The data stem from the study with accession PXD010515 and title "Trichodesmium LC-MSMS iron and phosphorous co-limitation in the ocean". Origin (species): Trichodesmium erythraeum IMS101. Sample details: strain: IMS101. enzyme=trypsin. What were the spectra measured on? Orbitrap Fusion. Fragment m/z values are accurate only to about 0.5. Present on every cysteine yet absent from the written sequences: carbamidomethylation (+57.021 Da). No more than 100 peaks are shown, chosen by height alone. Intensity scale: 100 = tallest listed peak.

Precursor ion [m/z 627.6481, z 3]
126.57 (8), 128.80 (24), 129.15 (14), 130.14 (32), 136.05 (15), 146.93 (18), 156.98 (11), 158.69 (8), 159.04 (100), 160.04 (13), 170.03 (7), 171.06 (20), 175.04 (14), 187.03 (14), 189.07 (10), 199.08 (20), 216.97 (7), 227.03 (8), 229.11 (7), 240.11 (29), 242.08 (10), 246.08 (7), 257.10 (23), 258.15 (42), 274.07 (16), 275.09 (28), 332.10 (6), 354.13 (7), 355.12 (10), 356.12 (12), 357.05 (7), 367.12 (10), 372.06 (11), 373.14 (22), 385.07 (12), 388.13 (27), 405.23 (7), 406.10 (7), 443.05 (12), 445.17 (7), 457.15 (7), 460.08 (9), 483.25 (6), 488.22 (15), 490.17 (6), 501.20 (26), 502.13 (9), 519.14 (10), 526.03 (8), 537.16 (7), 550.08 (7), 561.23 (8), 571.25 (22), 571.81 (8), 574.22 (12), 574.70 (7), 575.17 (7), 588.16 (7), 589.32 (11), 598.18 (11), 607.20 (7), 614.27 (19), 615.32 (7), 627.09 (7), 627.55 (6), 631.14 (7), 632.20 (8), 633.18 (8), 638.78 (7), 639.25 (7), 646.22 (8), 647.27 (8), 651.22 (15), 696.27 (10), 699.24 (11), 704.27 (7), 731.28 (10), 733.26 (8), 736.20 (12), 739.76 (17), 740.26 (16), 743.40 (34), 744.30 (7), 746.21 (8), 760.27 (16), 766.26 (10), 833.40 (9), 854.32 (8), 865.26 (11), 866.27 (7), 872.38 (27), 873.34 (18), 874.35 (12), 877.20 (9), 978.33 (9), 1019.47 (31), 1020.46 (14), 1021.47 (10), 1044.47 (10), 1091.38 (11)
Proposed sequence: ESWSDEKFEEILIQK
Estimated confidence: 99%
Modifications: none; Molecular formula: C85H129N19O29; Calculated monoisotopic mass: 1879.9204 Da; Error: +1.1 ppm; Intensity explained: 33%; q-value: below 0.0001; Source protein: Sulfatase-modifying factor enzyme-like domain-containing protein (Tery_2415, Q112E2); Observed mass: 1879.922 Da
Assigned peaks:
imm. W: 159.04
y6: 743.40
y8: 1019.47
y2: 275.09
y3: 388.13
y7: 872.38
y4: 501.20
y5: 614.27
y7 isotope: 873.34
y1: 146.93
y12^2+: 739.76
y8 isotope: 1020.46
b3-18: 385.07
y9^2+: 574.22
y11^2+: 696.27
y4 isotope: 502.13
y6 isotope: 744.30
y10^2+: 638.78
y5 isotope: 615.32
b2: 216.97
y4-18: 483.25
b4: 490.17